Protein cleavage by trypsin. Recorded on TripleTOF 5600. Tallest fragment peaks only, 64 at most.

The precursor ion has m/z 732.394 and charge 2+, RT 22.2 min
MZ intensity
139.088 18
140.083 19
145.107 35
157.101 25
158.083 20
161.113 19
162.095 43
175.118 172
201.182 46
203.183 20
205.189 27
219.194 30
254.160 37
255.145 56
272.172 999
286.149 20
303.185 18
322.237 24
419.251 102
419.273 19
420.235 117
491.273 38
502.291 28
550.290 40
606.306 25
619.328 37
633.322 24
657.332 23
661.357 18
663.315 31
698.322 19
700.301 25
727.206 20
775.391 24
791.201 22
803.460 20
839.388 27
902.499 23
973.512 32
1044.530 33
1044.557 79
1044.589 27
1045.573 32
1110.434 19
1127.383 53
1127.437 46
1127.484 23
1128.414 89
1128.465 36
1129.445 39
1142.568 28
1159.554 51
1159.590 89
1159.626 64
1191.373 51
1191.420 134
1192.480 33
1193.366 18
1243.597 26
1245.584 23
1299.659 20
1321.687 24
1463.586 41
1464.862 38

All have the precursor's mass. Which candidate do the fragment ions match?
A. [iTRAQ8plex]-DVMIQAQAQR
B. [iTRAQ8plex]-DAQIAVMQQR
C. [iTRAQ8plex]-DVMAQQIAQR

[iTRAQ8plex]-DAQIAVMQQR, labeled B.

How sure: almost certain
Annotation: [(175.118, "y1"), (286.149, "y2-NH3"), (420.235, "b1"), (491.273, "b2"), (619.328, "b3"), (661.357, "y5"), (803.460, "b5"), (973.512, "y8"), (1044.557, "y9")]